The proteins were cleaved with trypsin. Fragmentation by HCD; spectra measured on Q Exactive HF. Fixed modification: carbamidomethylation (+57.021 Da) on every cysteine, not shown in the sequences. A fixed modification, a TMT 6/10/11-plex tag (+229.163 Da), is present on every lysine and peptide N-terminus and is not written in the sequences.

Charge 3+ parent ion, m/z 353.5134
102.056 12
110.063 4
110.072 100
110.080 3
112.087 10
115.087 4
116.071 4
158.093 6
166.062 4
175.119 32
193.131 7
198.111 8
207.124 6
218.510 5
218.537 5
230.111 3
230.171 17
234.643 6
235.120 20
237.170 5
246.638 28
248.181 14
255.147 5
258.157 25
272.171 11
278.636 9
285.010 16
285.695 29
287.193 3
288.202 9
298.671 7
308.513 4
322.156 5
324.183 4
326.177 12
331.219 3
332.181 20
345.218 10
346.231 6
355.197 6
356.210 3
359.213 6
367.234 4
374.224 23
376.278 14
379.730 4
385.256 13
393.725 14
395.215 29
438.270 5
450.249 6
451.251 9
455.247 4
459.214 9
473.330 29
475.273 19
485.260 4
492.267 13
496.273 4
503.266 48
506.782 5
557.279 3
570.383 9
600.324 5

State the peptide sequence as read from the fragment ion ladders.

With a charge of 3+, the precursor at m/z 353.5134 amounts to 1057.518 Da as a neutral molecule.

y series (read from the C-terminus; start 19.018, water plus a proton):
y1 175.119: +156.101 = R
y2 322.156: +147.037 = M(+15.99)
y3 459.214: +137.058 = H
Delta (MH+ - last y): 599.31 = unidentified residues

Stepping through the b ions from the N-terminus, beginning from a proton (1.007):
b1 287.193: +286.186 = G with the terminal +229.16
b2 374.224: +87.031 = S
b3 503.266: +129.042 = E
b4 600.324: +97.058 = P
Step from the last b ion to MH+ less water: 440.19 = unidentified residues

Sequence matched: GSEPHM[Oxidation]R (theoretical mass 1057.518 Da).

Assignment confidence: 99%
Peak assignments: 102.06 is E immonium, 110.07 is H immonium, 112.09 is R-NH3 immonium, 158.09 is y1-NH3, 175.12 is y1, 198.11 is y3-CH4SO^2, 230.11 is y3^2, 230.17 is tag ion, 246.64 is y4-CH4SO^2, 258.16 is y2-CH4SO, 278.64 is y4^2, 287.19 is b1, 322.16 is y2, 332.18 is p-CH4SO^3, 346.23 is a2, 356.21 is b2-H2O, 374.22 is b2, 395.22 is y3-CH4SO, 459.21 is y3, 475.27 is a3, 485.26 is b3-H2O, 492.27 is y4-CH4SO, 503.27 is b3, 600.32 is b4